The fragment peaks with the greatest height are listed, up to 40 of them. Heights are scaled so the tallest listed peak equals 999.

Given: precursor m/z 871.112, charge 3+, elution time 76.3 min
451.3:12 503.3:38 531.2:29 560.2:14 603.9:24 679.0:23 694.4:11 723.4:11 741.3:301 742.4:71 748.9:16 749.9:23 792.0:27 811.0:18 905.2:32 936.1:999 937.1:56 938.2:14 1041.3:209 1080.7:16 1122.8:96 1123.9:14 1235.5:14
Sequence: (tmtpro)-TTGIVLDSGDGVTHNVPIYEGY [low]
Measured neutral mass: 2610.314 Da
Assigned peaks: [(531.2, "y4"), (741.3, "y6"), (742.4, "y6 M+1"), (936.1, "b16++"), (1041.3, "b18++"), (1122.8, "b19++")]

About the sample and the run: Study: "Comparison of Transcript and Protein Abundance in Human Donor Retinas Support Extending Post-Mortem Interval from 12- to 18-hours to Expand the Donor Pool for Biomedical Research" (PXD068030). Taxon: Homo sapiens. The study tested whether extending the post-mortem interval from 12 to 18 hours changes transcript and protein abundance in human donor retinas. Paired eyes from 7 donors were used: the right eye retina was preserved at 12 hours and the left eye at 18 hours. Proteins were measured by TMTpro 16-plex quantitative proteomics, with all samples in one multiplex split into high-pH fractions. Sample conditions: material: retina (macular punch inferior to fovea); mixed in multiplex: post-mortem interval 12 h and 18 h, 7 donors; fraction: high pH fraction 21% acetonitrile. The protease here was trypsin. Instrument used: Orbitrap Eclipse. Fragmentation used: CID. The fragment scans are low resolution (about ±0.5 m/z).